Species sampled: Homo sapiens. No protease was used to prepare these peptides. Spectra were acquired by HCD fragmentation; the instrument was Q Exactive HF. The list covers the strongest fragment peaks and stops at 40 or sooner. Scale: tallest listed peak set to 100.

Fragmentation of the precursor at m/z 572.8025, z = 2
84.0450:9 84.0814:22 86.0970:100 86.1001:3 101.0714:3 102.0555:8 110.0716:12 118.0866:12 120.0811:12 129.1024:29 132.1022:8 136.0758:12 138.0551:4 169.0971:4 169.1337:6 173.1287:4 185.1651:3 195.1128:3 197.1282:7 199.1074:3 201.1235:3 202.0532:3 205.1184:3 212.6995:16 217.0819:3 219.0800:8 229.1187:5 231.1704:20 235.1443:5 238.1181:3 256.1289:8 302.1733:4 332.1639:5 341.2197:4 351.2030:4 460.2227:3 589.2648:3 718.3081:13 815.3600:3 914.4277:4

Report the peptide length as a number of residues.
10 residues.

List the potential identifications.
1) AM(+15.99)LQEEPVIV | 0.99

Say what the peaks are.
imm. L/I = 86.0970, y(2) = 231.1704, b(6) = 718.3081, y(1) = 118.0866, imm. E-H2O = 84.0450, b(2) = 219.0800, imm. E = 102.0555, internal PV = 197.1282, internal PV-CO = 169.1337, b(3) = 332.1639, b(8) = 914.4277, b(5) = 589.2648, b(4) = 460.2227, b(7) = 815.3600, imm. Q = 101.0714

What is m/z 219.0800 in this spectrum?
m/z 219.0800 is b(2): the first 2 residues (AM), charge 1+.

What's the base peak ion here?
The peak at m/z 86.0970 is assigned to imm. L/I, which represents the immonium ion of leucine or isoleucine.

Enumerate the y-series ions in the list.
y1 and y2.